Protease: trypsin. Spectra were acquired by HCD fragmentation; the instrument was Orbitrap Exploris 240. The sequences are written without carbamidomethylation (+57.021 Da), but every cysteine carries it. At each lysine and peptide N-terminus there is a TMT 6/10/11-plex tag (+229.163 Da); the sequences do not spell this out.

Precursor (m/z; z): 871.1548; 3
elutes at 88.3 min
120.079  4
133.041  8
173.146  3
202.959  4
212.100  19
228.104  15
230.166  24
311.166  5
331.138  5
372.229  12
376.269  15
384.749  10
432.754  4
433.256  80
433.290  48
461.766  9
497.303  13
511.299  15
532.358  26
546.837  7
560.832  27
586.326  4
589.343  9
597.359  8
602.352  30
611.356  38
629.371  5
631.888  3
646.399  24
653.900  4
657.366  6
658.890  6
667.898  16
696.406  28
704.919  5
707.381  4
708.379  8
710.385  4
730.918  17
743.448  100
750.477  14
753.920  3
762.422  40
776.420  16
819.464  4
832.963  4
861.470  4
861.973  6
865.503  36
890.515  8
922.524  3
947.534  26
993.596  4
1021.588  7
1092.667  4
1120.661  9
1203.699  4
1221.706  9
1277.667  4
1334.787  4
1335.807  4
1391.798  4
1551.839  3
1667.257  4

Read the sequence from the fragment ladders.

Charge 3+ and m/z 871.1548 put the neutral mass of the precursor at 2610.443 Da.

From a start of water plus a proton (19.018), the y ions read from the C-terminal end:
y1 376.269: +357.251 = K(+229.16)
y2 433.290: +57.021 = G
y3 532.358: +99.068 = V
y4 646.399: +114.041 = N
y5 743.448: +97.049 = P
y6 890.515: +147.067 = F
y7 947.534: +57.019 = G
y? 1277.667: +330.133 = a stretch of undetermined residues
Whole peptide (MH+) minus the last y ion: 1333.78 = a stretch of undetermined residues

We read the b series from the N-terminus, starting from a proton (1.007):
b2 750.477: +749.470 = maybe K(+229.16) + Y, after taking off the terminal +229.16; order not shown
b3 865.503: +115.026 = D
b4 922.524: +57.021 = G
b5 1021.588: +99.064 = V
b6 1120.661: +99.073 = V
b7 1221.706: +101.045 = T
b8 1334.787: +113.081 = L/I
b9 1391.798: +57.011 = G
b10 1551.839: +160.041 = C(+57.02)

Across the two ladders, b 1551.839 to the complement of y 947.534: 113.08 = L/I

Sequence with mass gaps: <749.470>DGVVTLGCLGFPNVGK. Mass does not tell L from I, so L stands for either.

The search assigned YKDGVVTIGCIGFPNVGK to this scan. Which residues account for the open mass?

749.470 Da is (tmt)-YK(tmt), whose residues add up to 749.484.
Total: 2610.481 Da calculated, 2610.443 Da from the precursor.

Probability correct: 0.99
Marked peaks: 120.08: F immonium, 133.04: C(cam) immonium, 212.10: PN internal, 230.17: whole tag, 311.17: PNV internal, 331.14: IGC internal, 372.23: y5++, 376.27: y1, 433.26: b3++, 433.29: y2, 461.77: b4++, 511.30: b5++, 532.36: y3, 560.83: b6++, 602.35: b7-H2O++, 611.36: b7++, 629.37: y4-NH3, 646.40: y4, 658.89: b8-H2O++, 667.90: b8++, 696.41: b9++, 743.45: y5, 750.48: b2, 776.42: b10++, 832.96: b11++, 861.47: b12++, 861.97: b12++ isotope, 865.50: b3, 890.52: y6, 922.52: b4, 947.53: y7, 993.60: a5, 1021.59: b5, 1092.67: a6, 1120.66: b6, 1203.70: b7-H2O, 1221.71: b7, 1277.67: y10, 1334.79: b8, 1391.80: b9, 1551.84: b10